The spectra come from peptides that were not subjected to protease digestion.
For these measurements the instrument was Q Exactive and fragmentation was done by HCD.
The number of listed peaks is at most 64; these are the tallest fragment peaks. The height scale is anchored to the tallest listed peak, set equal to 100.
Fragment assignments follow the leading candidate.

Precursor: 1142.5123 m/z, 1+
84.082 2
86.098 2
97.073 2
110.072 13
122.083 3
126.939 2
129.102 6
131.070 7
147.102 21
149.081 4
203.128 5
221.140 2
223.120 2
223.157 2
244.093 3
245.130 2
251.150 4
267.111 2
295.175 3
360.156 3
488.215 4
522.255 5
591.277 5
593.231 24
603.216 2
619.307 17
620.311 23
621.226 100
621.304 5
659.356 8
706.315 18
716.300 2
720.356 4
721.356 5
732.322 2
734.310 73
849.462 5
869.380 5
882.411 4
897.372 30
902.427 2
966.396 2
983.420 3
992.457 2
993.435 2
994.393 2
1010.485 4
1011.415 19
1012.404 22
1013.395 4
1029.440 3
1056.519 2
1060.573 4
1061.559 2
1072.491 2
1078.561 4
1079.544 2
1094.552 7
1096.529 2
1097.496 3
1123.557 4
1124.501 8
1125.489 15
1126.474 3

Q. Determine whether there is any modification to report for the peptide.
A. Yes, namely cyclisation to pyroglutamate on the N-terminus.

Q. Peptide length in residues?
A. 9 residues in total.

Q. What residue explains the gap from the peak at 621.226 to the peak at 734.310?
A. The residue matching the gap of 113.084 is leucine or isoleucine (L/I), residue mass 113.084.

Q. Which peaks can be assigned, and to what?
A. 86.098 [imm. L/I], 110.072 [imm. H], 223.157 [int(HI-CO)], 244.093 [int(EN)], 251.150 [int(HI)], 267.111 [int(EH)], 593.231 [a5+], 603.216 [b5-H2O+], 621.226 [b5+], 659.356 [y5+], 706.315 [a6+], 716.300 [b6-H2O+], 734.310 [b6+], 869.380 [a7+], 897.372 [b7+], 902.427 [y7+], 983.420 [a8+], 994.393 [b8-NH3+], 1011.415 [b8+], 1124.501 [prec-H2O+], 1125.489 [prec-NH3+]

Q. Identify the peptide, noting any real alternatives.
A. [Gln->pyro-Glu]-QENEHIYNL (confidence 0.99)